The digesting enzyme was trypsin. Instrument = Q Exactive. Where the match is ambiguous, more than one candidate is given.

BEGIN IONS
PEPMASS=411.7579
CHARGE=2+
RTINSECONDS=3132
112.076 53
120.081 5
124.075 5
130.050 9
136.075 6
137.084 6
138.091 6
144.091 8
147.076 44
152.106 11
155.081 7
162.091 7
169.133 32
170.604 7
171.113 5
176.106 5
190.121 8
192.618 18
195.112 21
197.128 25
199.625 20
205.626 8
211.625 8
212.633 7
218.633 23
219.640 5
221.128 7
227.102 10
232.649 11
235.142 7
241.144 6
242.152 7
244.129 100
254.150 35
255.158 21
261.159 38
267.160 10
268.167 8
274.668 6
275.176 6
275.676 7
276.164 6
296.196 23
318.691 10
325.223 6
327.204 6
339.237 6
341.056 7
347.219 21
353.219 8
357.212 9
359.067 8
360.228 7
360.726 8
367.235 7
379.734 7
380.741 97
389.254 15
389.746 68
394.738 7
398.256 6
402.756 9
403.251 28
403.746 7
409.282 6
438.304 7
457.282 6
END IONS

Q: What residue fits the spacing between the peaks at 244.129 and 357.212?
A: Observed difference: 113.083. Matching residue: leucine or isoleucine (L/I). Residue mass: 113.084.

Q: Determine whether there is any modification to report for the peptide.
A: Modifications to report: none.

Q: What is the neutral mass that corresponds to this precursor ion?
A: A neutral mass of 821.501 Da follows from (m/z − 1.00728) × 2.

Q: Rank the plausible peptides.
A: LGPVVLPQ
P(correct): 0.98

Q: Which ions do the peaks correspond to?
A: 130.050: y1-NH3+, 147.076: y1+, 171.113: b2+, 227.102: y2-NH3+, 244.129: y2+, 254.150: int GPV, 268.167: b3+, 296.196: int PVV, 339.237: a4+, 353.219: int GPVV, 357.212: y3+, 367.235: b4+, 402.756: parent-H2O++, 403.251: parent-NH3++, 409.282: int PVVL

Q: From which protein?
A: Conidial surface nicotinamide adenine dinucleotide glycohydrolase nadA (nadA, Q4WL81, Aspergillus fumigatus), residues 55 to 62.

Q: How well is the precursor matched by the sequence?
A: Compared with the calculated m/z (411.7578), the error amounts to +0.2 ppm.

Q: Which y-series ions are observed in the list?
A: y1, y2 and y3.